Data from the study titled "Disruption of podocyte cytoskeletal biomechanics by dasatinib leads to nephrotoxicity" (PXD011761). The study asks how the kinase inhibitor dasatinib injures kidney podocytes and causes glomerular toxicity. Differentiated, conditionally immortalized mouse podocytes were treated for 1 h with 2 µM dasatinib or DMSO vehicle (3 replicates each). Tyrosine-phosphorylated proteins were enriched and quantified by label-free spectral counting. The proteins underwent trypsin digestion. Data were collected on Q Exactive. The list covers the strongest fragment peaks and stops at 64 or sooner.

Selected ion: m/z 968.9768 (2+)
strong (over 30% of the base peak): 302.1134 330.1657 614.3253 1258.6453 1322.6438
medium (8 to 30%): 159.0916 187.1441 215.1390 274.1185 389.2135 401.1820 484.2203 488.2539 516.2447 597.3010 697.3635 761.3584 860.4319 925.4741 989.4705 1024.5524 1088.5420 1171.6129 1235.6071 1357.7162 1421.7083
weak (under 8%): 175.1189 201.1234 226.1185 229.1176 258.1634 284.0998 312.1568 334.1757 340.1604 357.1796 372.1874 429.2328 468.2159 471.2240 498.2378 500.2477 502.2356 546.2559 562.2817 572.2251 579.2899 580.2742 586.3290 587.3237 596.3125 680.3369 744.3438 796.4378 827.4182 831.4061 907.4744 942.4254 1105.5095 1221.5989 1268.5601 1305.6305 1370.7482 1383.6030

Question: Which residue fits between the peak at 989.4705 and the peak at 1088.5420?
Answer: Gap 99.0715: valine (V), residue mass 99.0684.

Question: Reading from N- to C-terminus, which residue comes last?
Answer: K, lysine.

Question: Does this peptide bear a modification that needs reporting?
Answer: Yes, namely oxidation on M11.

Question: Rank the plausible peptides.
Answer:
- TIDWVSFVEVM[Oxidation]PQNQK	very high, 99%

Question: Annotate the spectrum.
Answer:
y(5): 614.33
b(3): 330.17
y(11): 1322.64
y(11)-CH4SO: 1258.65
internal DW: 302.11
a(2): 187.14
y(8): 989.47
y(9): 1088.54
y(6): 761.36
immonium W: 159.09
b(5)-H2O: 597.30
internal DW-CO: 274.12
b(4): 516.24
y(8)-CH4SO: 925.47
y(6)-CH4SO: 697.36
b(2): 215.14
y(3): 389.21
y(7): 860.43
y(10): 1235.61
internal DWV: 401.18
y(12): 1421.71
y(12)-CH4SO: 1357.72
y(10)-CH4SO: 1171.61
internal PQN: 340.16
internal PQ: 226.12
internal ID: 229.12
internal ID-CO: 201.12
y(3)-NH3: 372.19
b(7)-H2O: 831.41
y(4)-NH3: 500.25
b(3)-H2O: 312.16
b(4)-H2O: 498.24
internal VSF: 334.18

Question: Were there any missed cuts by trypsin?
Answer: Missed cleavages: none.

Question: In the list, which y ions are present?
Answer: y3, y5, y6, y7, y8, y9, y10, y11 and y12.